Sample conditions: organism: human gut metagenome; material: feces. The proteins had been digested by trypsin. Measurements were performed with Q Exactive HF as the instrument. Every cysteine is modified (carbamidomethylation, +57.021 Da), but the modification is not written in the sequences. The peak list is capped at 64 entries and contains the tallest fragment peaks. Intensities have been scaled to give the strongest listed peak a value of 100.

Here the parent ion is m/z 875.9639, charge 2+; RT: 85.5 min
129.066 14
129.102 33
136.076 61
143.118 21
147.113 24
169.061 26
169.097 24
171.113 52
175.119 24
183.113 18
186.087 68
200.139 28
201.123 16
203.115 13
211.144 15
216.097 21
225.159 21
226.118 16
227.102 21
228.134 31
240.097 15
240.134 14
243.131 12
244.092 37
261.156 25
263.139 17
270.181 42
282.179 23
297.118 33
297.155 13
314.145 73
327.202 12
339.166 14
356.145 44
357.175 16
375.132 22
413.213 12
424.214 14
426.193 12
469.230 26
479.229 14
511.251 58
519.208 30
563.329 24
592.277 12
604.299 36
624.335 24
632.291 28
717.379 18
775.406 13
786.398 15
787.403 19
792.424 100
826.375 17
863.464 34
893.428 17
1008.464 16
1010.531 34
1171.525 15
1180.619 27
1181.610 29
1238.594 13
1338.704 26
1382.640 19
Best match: GQQVSAGIFAPAISYNK
Confidence: secure, 99%
Chemical formula: C79H123N21O24; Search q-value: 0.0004; Observed mass: 1749.913 Da
Fragment matches:
| m/z | ion |
|---|---|
| 129.102 | y1-H2O |
| 136.076 | imm. Y |
| 147.113 | y1 |
| 169.061 | b2-NH3 |
| 186.087 | b2 |
| 216.097 | int SAG |
| 240.134 | int APA |
| 261.156 | y2 |
| 282.179 | int PAI |
| 297.118 | b3-NH3 |
| 314.145 | b3 |
| 413.213 | b4 |
| 511.251 | y4 |
| 624.335 | y5 |
| 792.424 | y7 |
| 863.464 | y8 |
| 1010.531 | y9 |
| 1338.704 | y13 |